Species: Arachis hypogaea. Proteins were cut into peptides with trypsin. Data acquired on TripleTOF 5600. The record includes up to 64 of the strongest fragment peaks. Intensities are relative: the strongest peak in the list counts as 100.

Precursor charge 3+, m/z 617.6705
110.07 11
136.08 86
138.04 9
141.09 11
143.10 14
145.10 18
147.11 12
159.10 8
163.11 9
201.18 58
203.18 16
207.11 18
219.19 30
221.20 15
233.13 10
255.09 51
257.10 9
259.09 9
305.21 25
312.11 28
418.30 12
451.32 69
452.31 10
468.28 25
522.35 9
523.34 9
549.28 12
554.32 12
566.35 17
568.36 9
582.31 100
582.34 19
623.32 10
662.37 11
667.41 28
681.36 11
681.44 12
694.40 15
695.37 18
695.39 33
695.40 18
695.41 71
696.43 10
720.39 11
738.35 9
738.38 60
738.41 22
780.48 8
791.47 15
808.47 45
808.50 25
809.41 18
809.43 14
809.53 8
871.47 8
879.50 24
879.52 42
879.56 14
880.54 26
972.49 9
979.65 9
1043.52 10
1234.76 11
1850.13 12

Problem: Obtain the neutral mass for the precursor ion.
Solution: With 1.00728 as the proton mass, (m/z − 1.00728) × 3 = 1849.990 Da.

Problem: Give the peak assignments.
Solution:
ion	m/z
immonium Y	136.08
intact tag	305.21
y(1)	451.32
b(1)	468.28
a(2)	554.32
y(2)	566.35
b(2)	582.31
a(3)	667.41
y(3)	681.36
b(3)	695.40
y(4)-H2O	720.39
b(4)-NH3	791.47
b(4)	808.47
y(5)	809.43
b(5)	879.52
y(6)	972.49
y(7)	1043.52

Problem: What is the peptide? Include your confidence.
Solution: [iTRAQ8plex]-YNLLAYAGDDK[iTRAQ8plex], probability 99%

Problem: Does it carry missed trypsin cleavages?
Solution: None were missed.